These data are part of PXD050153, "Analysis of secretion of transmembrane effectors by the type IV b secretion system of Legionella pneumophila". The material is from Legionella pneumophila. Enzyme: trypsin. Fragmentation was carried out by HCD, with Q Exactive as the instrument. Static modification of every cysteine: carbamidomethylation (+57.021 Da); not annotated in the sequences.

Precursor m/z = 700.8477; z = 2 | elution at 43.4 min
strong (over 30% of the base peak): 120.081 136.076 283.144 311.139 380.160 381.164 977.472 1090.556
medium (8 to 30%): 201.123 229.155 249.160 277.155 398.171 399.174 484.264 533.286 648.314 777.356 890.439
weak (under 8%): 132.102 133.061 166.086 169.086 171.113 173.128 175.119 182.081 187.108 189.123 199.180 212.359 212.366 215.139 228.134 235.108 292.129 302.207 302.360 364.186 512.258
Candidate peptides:
  FYLSLEDNLMR (prob. 99%)
Mods: none; Calculated monoisotopic mass: 1399.6806 Da; Precursor mass error: +0.2 ppm; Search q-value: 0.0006; Protein: Protein translocase subunit SecA (secA, Q5ZVH7); Location: 582-592; Protein's organism: Legionella pneumophila
Peaks accounted for:
| m/z | ion |
|---|---|
| 120.081 | immonium F |
| 136.076 | immonium Y |
| 173.128 | internal LS-CO |
| 175.119 | y_1 |
| 201.123 | internal LS |
| 228.134 | internal NL |
| 249.160 | internal YL-CO |
| 277.155 | internal YL |
| 283.144 | a_2 |
| 311.139 | b_2 |
| 364.186 | internal YLS |
| 533.286 | y_4 |
| 648.314 | y_5 |
| 777.356 | y_6 |
| 890.439 | y_7 |
| 977.472 | y_8 |
| 1090.556 | y_9 |